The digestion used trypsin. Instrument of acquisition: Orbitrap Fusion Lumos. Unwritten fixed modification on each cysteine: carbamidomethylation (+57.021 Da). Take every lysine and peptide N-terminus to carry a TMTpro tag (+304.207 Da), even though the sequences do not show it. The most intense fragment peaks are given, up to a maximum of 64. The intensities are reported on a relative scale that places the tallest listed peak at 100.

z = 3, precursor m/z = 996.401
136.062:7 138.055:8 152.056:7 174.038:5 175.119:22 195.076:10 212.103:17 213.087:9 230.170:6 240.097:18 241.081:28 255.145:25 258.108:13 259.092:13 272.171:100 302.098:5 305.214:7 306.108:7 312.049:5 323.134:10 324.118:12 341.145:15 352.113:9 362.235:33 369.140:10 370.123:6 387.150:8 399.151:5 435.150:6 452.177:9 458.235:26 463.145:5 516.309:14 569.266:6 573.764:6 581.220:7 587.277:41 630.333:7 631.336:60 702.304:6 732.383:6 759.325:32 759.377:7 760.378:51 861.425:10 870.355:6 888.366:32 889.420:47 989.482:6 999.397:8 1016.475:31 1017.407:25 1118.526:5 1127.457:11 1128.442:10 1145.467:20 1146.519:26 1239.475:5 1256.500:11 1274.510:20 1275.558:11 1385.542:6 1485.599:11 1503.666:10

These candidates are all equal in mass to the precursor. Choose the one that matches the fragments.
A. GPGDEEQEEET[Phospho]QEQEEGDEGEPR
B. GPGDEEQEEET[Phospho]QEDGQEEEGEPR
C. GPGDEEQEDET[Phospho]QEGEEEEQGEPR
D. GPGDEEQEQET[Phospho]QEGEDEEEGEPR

(A)
The matched b and y ions number 17 for A, 13 for B, 9 for C and 10 for D.

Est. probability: 99%
Fragment annotation: {"y2": 272.171, "b4": 631.336, "b5": 760.378, "b6": 889.420, "y5": 587.277, "b1": 362.235, "y8": 888.366, "y7": 759.325, "internal EE-H2O": 241.081, "y4": 458.235, "b8": 1146.519, "y2-NH3": 255.145, "y9": 1017.407, "y1": 175.119, "y11": 1274.510, "y10": 1145.467, "internal EQ-H2O": 240.097, "b3": 516.309, "internal EQ": 258.108, "internal EE": 259.092, "y13-H3PO4": 1485.599, "y11-H2O": 1256.500, "b9": 1275.558, "y10-H2O": 1127.457, "y10-NH3": 1128.442, "a6": 861.425, "internal EEQ-H2O": 369.140, "internal EEQ": 387.150, "y9-H2O": 999.397, "tag ion": 305.214, "y5-H2O": 569.266, "a5": 732.383, "y8-H2O": 870.355, "y12-NH3": 1385.542, "y6": 702.304, "internal GDE": 302.098, "internal PGDE": 399.151, "a8": 1118.526}